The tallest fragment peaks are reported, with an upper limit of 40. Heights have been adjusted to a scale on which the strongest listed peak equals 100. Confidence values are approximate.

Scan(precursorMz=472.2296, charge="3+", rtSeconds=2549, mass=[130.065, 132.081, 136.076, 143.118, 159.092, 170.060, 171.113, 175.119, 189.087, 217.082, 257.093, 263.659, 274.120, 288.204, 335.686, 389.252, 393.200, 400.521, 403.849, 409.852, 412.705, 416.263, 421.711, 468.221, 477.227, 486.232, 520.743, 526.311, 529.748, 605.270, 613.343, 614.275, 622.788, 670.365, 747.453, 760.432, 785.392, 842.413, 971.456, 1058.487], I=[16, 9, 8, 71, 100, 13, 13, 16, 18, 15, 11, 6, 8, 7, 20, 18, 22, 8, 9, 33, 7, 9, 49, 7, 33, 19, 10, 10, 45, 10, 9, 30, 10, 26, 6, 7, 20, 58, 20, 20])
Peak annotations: 175.119 y1, 288.204 y2, 389.252 y3, 526.311 y4, 263.659 y4^2, 613.343 y5, 670.365 y6, 335.686 y6^2, 785.392 y7, 393.200 y7^2, 842.413 y8, 421.711 y8^2, 971.456 y9, 486.232 y9^2, 1058.487 y10, 529.748 y10^2, 622.788 y11^2, 171.113 b2, 412.705 y8-18^2, 477.227 y9-18^2, 520.743 y10-18^2, 614.275 y11-17^2, 143.118 a2, 189.087 SE-28 internal, 217.082 SE internal, 274.120 WS internal, 159.092 immonium W
Best match: GIWSEGN(+0.98)GSHTIR (99%)
PTMs: deamidation on N7; Theoretical neutral mass: 1413.6637 Da; Cleavages seen: 11 of 12; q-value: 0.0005; Observed mass: 1413.667 Da

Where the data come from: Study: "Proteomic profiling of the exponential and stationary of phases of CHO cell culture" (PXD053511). Sample source (organism): Cricetulus griseus. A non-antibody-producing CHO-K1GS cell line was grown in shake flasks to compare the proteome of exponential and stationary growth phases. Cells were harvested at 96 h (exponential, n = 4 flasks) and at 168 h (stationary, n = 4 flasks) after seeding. Experimental condition: strain: CHO-K1GS (non-antibody producing); material: cell pellet; medium: CD FortiCHO with 4 mM L-glutamine; treatment: cycloheximide before harvest; dose: 100 µg/ml for 5 min; time: 96 h (exponential phase). Digested with trypsin. Setup: Orbitrap Eclipse, HCD.